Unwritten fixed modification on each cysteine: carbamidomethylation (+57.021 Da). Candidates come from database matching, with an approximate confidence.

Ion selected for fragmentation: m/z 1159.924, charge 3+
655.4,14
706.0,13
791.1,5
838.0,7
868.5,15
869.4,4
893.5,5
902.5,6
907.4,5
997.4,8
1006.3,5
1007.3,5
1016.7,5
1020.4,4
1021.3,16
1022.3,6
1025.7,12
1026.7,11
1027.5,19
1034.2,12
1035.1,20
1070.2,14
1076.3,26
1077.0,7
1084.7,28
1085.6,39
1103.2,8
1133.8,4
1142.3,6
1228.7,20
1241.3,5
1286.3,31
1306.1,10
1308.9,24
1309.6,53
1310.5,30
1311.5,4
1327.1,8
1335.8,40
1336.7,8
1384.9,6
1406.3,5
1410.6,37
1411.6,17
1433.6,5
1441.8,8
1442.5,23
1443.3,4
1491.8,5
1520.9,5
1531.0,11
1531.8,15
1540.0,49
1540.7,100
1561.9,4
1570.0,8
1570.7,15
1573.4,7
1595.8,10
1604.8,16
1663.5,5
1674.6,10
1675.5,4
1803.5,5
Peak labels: y12^2+ (655.4) | y13^2+ (706.0) | y15^2+ (838.0) | y8 (868.5) | y8 isotope (869.4) | b18-18^2+ (893.5) | b18^2+ (902.5) | b9 (907.4) | b20-18^2+ (1025.7) | y29^3+ (1027.5) | b20^2+ (1034.2) | y30^3+ (1070.2) | y20^2+ (1085.6) | y31^3+ (1103.2) | y23^2+ (1228.7) | b24^2+ (1241.3) | y24^2+ (1286.3) | b25^2+ (1306.1) | y12 (1309.6) | y12 isotope (1310.5) | y25^2+ (1335.8) | y13 (1410.6) | y13 isotope (1411.6) | y27^2+ (1442.5) | y28^2+ (1491.8) | b29^2+ (1520.9) | y29^2+ (1540.7) | b30^2+ (1570.7) | y30-18^2+ (1595.8) | y30^2+ or b31-18^2+ (1604.8) | b32^2+ (1663.5) | y15 (1674.6) | y15 isotope (1675.5)
Peptide call: GLVEPVNVVDNGDGTHTVTYTPSQEGPYIVSVK[+6.0201] (confident, 99%)
Modified residues: a heavy SILAC label on K33
Monoisotopic mass: 3476.7407 Da
Explained intensity: 65%
Bonds covered: 17 of 32
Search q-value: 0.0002
Measured neutral mass: 3476.750 Da
Order taken from the database: G1-L2, N7-V8, N11-D13, G14-V18, T19-Y20, P22-Q24, G26-I29, S31-V32

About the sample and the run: The origin of the sample is Mus musculus. Conditions of this sample: strain: TtT/GF; material: cultured cells; silac mix: vehicle (light) and TGFβ (heavy); fraction: fraction 3. The proteins were cleaved with trypsin. Instrument | LTQ Orbitrap. The fragment scans are low resolution (about ±0.5 m/z).